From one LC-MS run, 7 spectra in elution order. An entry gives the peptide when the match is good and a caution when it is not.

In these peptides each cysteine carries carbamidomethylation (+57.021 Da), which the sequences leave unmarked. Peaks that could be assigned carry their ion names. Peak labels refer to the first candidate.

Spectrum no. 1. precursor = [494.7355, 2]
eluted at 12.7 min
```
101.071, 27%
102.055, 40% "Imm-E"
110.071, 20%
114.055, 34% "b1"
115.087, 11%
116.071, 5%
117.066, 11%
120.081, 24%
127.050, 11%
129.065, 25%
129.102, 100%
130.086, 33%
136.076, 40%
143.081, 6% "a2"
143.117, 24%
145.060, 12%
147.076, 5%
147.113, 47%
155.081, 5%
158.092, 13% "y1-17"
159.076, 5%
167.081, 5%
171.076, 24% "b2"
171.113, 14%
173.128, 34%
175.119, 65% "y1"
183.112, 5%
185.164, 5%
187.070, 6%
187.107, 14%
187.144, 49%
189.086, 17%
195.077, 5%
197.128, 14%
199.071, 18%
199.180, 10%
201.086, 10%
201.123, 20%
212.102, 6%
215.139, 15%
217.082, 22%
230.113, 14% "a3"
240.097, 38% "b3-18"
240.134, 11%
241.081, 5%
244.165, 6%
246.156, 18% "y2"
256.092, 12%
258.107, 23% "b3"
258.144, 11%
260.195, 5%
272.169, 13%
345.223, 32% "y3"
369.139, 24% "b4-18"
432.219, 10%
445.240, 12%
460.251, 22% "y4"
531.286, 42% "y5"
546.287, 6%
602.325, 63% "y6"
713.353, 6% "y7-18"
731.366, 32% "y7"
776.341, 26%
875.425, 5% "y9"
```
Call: [Acetyl]-AGSEAADVAR - 90%
Precursor mass error: -5.8 ppm
Intensity explained: 39%
Stretches of unproven order: none

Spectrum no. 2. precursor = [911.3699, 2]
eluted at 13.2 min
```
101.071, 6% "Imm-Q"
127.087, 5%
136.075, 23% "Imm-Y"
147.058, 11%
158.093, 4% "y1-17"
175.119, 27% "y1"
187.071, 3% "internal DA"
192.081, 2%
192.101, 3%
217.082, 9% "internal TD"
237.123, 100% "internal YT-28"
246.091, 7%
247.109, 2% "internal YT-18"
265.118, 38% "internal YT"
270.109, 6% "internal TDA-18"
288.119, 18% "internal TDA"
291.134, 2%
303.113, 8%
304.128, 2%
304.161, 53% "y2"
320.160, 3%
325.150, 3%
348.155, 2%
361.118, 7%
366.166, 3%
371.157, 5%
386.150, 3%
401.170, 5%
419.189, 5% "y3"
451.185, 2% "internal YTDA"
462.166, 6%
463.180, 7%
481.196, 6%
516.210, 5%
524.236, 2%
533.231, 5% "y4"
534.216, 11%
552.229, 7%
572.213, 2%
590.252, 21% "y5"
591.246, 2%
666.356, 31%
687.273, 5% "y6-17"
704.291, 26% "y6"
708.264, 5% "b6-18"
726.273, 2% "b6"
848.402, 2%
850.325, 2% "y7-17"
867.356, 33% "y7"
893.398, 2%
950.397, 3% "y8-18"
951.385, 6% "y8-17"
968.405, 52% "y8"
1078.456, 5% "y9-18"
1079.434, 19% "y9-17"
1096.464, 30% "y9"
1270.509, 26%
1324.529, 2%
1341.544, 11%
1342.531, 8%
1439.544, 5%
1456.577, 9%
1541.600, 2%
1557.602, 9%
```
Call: [Carbamyl]-TYTDAMQTYNGNDER - 95%
Precursor mass error: -1.0 ppm
Intensity explained: 69%
Stretches of unproven order: T1-M6

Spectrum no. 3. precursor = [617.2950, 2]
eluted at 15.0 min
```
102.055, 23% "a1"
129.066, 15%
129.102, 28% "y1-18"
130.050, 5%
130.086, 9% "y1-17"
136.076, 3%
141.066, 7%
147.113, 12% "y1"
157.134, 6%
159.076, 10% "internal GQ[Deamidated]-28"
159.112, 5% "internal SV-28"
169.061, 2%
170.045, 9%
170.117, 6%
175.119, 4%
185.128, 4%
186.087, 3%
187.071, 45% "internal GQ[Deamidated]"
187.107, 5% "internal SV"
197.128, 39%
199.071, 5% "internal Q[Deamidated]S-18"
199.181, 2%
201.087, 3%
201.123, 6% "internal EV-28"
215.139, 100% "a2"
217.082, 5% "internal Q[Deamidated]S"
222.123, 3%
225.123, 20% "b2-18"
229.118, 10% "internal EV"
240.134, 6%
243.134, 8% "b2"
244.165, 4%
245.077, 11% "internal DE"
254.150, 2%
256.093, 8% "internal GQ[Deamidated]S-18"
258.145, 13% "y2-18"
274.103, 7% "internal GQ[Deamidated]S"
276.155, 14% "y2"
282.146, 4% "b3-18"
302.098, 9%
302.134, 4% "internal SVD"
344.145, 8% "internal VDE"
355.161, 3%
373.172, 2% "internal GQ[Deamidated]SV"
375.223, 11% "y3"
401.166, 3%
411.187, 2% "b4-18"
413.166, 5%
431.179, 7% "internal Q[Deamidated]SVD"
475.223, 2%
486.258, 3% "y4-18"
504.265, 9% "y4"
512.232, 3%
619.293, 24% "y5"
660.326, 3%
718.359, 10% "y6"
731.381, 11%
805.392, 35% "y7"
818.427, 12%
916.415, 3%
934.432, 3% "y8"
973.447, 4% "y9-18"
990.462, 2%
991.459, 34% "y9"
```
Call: EIGQ[Deamidated]SVDEVEK - 99%
Precursor mass error: -1.4 ppm
Intensity explained: 74%
Stretches of unproven order: E1-I2

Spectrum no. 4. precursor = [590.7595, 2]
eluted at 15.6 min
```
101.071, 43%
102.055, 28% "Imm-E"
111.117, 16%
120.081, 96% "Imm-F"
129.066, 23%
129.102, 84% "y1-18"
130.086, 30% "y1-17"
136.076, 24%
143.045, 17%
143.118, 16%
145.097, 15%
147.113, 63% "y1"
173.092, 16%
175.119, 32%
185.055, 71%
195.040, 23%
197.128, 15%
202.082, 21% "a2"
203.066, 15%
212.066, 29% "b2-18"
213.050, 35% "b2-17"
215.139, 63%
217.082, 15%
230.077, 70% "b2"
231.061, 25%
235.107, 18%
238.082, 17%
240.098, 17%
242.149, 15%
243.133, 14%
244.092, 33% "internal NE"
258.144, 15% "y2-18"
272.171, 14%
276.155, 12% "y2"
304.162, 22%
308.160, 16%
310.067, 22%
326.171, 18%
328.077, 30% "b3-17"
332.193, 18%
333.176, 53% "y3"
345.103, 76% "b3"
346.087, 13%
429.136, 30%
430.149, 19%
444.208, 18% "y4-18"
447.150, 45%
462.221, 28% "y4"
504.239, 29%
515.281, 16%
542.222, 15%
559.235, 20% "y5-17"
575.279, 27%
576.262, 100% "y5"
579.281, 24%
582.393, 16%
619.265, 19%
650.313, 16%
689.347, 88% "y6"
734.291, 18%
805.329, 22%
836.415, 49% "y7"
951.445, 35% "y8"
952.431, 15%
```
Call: DNDFLNEGQ[Deamidated]K - 50% or DNDFINEGQ[Deamidated]K - 50%
I/L variants: identical fragment masses.

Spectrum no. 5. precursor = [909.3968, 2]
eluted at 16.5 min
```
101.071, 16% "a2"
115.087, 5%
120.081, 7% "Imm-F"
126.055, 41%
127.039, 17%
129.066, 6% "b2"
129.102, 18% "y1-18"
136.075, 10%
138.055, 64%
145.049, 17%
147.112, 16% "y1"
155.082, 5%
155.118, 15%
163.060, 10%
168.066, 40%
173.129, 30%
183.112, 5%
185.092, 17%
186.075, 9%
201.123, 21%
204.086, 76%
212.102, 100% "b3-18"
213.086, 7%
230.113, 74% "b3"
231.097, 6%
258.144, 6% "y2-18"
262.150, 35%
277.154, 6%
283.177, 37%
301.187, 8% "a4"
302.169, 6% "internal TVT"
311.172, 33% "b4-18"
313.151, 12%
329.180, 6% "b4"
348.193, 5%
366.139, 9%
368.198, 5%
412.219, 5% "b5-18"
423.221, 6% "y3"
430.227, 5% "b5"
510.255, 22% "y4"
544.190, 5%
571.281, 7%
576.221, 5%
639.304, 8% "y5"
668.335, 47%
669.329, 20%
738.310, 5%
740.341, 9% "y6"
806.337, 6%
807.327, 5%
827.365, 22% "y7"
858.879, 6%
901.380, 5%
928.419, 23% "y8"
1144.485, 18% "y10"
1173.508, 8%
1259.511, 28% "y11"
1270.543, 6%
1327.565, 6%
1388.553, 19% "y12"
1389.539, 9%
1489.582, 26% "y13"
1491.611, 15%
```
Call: GATVTEDSETSTESFQ[Deamidated]K - 99%
Precursor mass error: -3.3 ppm
Intensity explained: 42%
Stretches of unproven order: G1-A2, S8-E9, F15-Q16

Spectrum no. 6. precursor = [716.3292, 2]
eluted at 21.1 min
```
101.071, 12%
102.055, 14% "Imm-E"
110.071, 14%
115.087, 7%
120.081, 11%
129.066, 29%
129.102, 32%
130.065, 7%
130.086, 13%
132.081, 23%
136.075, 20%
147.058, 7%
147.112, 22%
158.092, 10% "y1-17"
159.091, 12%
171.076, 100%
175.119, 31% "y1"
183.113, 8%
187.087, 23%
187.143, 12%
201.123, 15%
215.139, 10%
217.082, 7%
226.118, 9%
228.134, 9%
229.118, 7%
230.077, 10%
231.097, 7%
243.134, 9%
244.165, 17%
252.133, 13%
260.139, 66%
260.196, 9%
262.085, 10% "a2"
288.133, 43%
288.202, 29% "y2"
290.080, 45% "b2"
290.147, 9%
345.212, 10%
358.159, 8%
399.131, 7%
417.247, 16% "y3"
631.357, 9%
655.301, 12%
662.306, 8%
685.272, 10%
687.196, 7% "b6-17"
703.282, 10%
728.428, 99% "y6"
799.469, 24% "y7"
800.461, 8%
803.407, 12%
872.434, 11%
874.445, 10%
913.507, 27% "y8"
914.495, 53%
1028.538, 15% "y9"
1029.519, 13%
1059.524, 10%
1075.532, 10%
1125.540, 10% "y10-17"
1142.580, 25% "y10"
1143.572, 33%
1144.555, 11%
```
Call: [Carbamyl]-DMNDNAPTIEIR - 99%
Precursor mass error: -1.5 ppm
Intensity explained: 30%
Stretches of unproven order: D1-M2, P7-I9

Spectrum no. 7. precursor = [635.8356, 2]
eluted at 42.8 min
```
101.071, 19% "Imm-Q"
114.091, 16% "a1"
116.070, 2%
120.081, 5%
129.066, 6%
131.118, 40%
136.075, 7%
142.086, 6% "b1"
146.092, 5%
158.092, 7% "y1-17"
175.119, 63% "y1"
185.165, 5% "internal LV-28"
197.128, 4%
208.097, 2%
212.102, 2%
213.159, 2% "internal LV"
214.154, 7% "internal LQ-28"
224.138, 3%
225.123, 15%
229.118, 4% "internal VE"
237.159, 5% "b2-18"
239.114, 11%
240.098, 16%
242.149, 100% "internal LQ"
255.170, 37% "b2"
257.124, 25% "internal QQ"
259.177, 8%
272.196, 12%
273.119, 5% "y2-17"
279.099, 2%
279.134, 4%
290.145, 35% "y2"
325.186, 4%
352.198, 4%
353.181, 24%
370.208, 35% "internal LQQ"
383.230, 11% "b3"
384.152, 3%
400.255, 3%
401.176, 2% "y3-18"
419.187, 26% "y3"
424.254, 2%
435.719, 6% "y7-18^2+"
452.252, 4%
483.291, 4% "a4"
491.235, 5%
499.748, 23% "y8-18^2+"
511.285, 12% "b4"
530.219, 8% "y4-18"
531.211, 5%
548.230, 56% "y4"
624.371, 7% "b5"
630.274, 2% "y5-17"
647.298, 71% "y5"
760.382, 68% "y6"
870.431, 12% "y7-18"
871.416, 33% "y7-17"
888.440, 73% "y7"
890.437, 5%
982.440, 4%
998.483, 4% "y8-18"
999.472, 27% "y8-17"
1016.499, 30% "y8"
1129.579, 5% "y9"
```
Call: [Acetyl]-VLQQLVEEDR - 99%
Precursor mass error: +0.1 ppm
Intensity explained: 80%
Stretches of unproven order: none

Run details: Material from Homo sapiens was analysed. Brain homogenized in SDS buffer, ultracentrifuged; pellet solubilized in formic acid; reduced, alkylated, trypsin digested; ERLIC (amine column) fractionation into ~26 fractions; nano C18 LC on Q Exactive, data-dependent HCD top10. Conditions of this sample: run type: fraction series; material: post-mortem brain tissue; clinical group: dementia; fraction: ERLIC fraction 14. enzyme=trypsin. Fragmented by HCD.